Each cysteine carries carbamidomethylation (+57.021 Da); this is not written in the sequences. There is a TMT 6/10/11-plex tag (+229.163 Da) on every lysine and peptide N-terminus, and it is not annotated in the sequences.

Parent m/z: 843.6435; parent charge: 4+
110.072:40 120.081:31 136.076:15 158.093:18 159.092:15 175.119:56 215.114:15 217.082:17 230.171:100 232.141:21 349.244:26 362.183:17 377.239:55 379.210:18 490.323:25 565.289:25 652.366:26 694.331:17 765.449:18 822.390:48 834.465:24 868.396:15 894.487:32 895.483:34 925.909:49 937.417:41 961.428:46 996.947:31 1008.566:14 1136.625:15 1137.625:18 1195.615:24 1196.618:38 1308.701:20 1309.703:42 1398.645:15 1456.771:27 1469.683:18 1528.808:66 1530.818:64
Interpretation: GFAFIEMEEDAHEDAAISELDGAEWFGR
Confidence: near certain
Mods: only the fixed ones | Calculated mass: 3370.5291 Da | Precursor mass error: +4.7 ppm | Explained intensity: 62% | Bond coverage: 16 of 27 | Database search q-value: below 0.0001
Assignments:
ion	m/z
immonium H	110.072
immonium F	120.081
y1-NH3+	158.093
immonium W	159.092
y1+	175.119
y2-NH3+	215.114
internal SE	217.082
intact tag	230.171
y2+	232.141
y3-NH3+	362.183
y3+	379.210
y4+	565.289
b4+	652.366
y5+	694.331
b5+	765.449
y7+	822.390
b13++	868.396
b6+	894.487
b6+ isotope	895.483
b14++	925.909
y8+	937.417
b15++	961.428
b16++	996.947
b10+	1398.645
b11+	1469.683

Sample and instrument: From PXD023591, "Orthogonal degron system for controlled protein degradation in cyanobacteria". Origin (species): Synechococcus elongatus PCC 7942 = FACHB-805. Experimental condition: strain: PCC 7942; method: TMT labelling, nanoLC-MS/MS Q Exactive HF-X, HCD DDA; mixed conditions: uninduced, 2 h induced, 4 h induced degron system (3 replicates each). The proteins underwent trypsin digestion.